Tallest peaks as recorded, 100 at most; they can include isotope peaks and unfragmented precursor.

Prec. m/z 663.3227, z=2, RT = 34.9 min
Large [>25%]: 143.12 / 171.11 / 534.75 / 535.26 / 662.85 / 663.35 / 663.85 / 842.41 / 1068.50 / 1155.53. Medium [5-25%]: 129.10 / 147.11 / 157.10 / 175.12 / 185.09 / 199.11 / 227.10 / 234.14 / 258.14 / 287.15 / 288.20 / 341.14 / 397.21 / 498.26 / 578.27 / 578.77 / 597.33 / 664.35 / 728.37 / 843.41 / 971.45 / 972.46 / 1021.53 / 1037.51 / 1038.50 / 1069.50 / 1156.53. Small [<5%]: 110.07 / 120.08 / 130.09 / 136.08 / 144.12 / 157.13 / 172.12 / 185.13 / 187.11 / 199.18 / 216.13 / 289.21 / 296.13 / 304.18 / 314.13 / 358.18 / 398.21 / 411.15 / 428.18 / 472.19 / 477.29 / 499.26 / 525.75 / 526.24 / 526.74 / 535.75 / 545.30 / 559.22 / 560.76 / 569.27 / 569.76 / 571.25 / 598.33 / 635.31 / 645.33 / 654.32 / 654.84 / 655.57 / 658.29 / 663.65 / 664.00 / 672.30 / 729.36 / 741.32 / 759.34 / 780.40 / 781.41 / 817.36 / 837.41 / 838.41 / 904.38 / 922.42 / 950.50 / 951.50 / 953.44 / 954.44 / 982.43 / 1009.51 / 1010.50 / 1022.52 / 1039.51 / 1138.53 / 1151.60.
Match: AVSPENMVTYSK, probability 99%
PTMs: none
Precursor error: -1.9 ppm
Explained intensity: 58%
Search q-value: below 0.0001
Protein match: OX-2 membrane glycoprotein (Cd200, O54901)
Species: Mus musculus
Neutral mass: 1324.631 Da
Stretches of unproven order: A1-V2
Peaks accounted for: [(129.10, "y1-H2O"), (130.09, "y1-NH3"), (136.08, "Y immonium"), (143.12, "a2"), (144.12, "a2 M+1"), (147.11, "y1"), (157.10, "int. SP-CO"), (171.11, "b2"), (172.12, "b2 M+1"), (185.09, "int. SP"), (187.11, "int. VS"), (199.11, "int. PE-CO"), (216.13, "y2-H2O"), (227.10, "int. PE"), (234.14, "y2"), (258.14, "b3"), (296.13, "int. SPE-H2O"), (314.13, "int. SPE"), (341.14, "int. PEN"), (397.21, "y3"), (398.21, "y3 M+1"), (472.19, "int. PENM"), (498.26, "y4"), (499.26, "y4 M+1"), (525.75, "y9-H2O++"), (526.24, "y9-NH3++"), (526.74, "y9-NH3++ M+1"), (534.75, "y9++"), (535.26, "y9++ M+1"), (535.75, "y9++ M+2"), (569.27, "y10-H2O++"), (569.76, "y10-NH3++"), (571.25, "int. PENMV"), (578.27, "y10++"), (578.77, "y10++ M+1"), (597.33, "y5"), (598.33, "y5 M+1"), (654.32, "precursor-H2O++"), (672.30, "int. PENMVT"), (728.37, "y6"), (842.41, "y7"), (843.41, "y7 M+1"), (953.44, "y8-H2O"), (971.45, "y8"), (972.46, "y8 M+1"), (1068.50, "y9"), (1069.50, "y9 M+1"), (1155.53, "y10"), (1156.53, "y10 M+1")]
Looks chimeric with: FRALYEQEIR (2+), giving y1 175.12, y2 288.20, b2 304.18, y4 545.30, b6 780.40, y6 837.41, y7 950.50, y8 1021.53, b8 1037.51

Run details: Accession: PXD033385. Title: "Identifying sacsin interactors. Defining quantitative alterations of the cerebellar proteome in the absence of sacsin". Species listed for the study: Homo sapiens and Mus musculus. The sample: strain: C57BL/6; material: cerebellum; genotype: wild type; extract: whole tissue lysate (8 M urea); method: Orbitrap Exploris 480. Digestion protease: trypsin. Fragment ions were generated by HCD.